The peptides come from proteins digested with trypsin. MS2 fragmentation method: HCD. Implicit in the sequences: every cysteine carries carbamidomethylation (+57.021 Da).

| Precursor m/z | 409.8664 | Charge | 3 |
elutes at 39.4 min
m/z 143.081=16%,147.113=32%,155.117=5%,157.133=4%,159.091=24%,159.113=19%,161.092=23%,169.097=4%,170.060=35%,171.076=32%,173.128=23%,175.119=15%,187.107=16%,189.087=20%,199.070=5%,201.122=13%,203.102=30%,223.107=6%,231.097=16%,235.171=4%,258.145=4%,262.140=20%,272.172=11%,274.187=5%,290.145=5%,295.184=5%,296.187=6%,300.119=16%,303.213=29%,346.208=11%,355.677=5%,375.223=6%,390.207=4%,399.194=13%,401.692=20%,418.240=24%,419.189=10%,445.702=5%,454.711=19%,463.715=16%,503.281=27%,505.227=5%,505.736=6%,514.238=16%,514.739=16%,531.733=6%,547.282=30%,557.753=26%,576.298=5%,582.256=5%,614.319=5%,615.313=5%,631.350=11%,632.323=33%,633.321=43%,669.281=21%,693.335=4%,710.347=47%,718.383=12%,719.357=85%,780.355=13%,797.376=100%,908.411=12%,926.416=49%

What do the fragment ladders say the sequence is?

The precursor has m/z 409.8664 and charge 3+, which gives a neutral mass of 1226.577 Da.

Here is the y series, read from the C-terminus and starting from water plus a proton (19.018):
y1 147.113: +128.095 = K
y2 303.213: +156.100 = R
y3 418.240: +115.027 = D
y4 547.282: +129.042 = E
y5 710.347: +163.065 = Y
y6 797.376: +87.029 = S
y7 926.416: +129.040 = E
The whole peptide (MH+) lies 301.17 above the last y ion, matching an unread stretch

Together the steps give <301.17>ESYEDRK, with each open stretch written as its mass.

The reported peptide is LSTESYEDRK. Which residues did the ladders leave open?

The gap of 301.17 is LST, calculated 301.164.
Total: 1226.578 Da calculated, 1226.577 Da from the precursor.

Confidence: very high
Matched peaks: 147.11 is y1, 303.21 is y2, 418.24 is y3, 547.28 is y4, 710.35 is y5, 355.68 is y5++, 797.38 is y6, 399.19 is y6++, 926.42 is y7, 463.72 is y7++, 514.24 is y8++, 557.75 is y9++, 201.12 is b2, 780.36 is y6-NH3, 908.41 is y7-H2O, 454.71 is y7-H2O++, 505.23 is y8-H2O++, 173.13 is a2, 161.09 is int ST-CO, 171.08 is int ST-H2O, 189.09 is int ST, 203.10 is int TE-CO, 231.10 is int TE, 514.74 is y8++ M+1